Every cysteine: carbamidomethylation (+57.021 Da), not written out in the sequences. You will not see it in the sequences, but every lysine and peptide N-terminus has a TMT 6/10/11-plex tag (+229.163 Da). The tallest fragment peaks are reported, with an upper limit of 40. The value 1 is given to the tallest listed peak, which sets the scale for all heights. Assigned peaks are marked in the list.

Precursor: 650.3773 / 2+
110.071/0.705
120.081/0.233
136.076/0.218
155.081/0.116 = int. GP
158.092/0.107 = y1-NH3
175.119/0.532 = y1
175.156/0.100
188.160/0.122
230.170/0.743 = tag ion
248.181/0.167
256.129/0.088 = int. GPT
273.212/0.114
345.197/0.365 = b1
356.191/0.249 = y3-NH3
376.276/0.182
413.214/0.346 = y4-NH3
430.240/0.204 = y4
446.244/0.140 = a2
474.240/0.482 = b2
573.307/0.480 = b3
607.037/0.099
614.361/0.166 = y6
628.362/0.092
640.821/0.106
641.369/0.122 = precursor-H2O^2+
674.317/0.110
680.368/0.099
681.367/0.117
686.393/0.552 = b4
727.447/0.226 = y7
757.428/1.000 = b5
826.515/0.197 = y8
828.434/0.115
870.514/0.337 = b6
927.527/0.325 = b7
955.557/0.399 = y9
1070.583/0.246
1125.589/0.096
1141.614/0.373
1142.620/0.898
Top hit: DEVLAIGPTR
Confidence: 0.99
Competing matches: nothing close
Precursor error: +0.3 ppm | Share of listed intensity explained: 63% | Backbone bonds with an ion: 8 of 9 | Observed mass: 1298.740 Da | Order taken from the database: P8-T9

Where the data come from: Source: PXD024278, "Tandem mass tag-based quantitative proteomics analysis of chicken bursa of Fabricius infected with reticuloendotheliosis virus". The sample derives from Gallus gallus. Digested with trypsin. The instrument in this experiment was Q Exactive Plus; ions were fragmented by HCD.